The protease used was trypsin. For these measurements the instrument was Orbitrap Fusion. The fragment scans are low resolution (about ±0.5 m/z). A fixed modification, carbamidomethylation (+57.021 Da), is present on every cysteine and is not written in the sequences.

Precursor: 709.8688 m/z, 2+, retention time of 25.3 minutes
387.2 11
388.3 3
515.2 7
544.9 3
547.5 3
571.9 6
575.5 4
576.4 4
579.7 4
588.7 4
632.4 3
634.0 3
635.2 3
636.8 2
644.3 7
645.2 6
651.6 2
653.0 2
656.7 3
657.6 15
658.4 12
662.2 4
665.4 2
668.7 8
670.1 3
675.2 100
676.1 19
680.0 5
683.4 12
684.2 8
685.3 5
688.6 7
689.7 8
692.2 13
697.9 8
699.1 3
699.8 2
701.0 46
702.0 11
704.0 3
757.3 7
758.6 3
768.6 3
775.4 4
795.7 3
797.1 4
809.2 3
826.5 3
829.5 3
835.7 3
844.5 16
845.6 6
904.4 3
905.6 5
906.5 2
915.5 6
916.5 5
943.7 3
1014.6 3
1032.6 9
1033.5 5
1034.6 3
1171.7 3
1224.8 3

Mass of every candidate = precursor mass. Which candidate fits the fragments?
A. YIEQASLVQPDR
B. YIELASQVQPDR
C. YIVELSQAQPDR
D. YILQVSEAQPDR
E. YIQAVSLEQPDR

E fits best. The matched b and y ions number 6 for A, 6 for B, 5 for C, 6 for D and 13 for E.

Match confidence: confident, 99%
Fragment ions: 387.2 y3 or b3-H2O, 515.2 y4, 575.5 b5, 644.3 y5, 701.0 precursor-H2O^2, 775.4 b7, 826.5 y7-H2O, 844.5 y7, 845.6 y7+i, 904.4 b8, 1032.6 b9, 1033.5 b9+i